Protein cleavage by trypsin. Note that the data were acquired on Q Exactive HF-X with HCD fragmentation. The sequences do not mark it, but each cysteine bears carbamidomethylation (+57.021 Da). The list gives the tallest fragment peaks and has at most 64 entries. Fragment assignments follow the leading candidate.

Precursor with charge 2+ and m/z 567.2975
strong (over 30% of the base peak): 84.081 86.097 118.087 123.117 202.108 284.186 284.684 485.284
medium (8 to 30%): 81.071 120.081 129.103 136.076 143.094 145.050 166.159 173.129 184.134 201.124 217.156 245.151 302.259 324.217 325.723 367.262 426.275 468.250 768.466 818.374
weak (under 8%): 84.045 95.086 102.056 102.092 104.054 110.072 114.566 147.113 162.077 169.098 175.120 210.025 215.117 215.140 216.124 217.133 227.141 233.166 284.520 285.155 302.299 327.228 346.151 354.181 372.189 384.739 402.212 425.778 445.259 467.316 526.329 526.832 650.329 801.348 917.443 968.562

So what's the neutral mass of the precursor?
The calculation (m/z − 1.00728) × 2 returns 1132.580 Da.

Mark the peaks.
86.097 imm L/I | 104.054 imm M | 118.087 y1 | 173.129 a2 | 201.124 b2 | 217.156 y2 | 285.155 internal-IGN | 354.181 b4-H2O | 372.189 b4 | 468.250 b5-NH3 | 801.348 b8-NH3 | 818.374 b8 | 917.443 b9

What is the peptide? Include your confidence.
SIGNIMSDVVV
Reliability: 99%

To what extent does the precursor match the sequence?
With a calculated m/z of 567.2972, the error comes to +0.6 ppm.

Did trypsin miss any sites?
Zero.

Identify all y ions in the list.
y1 and y2.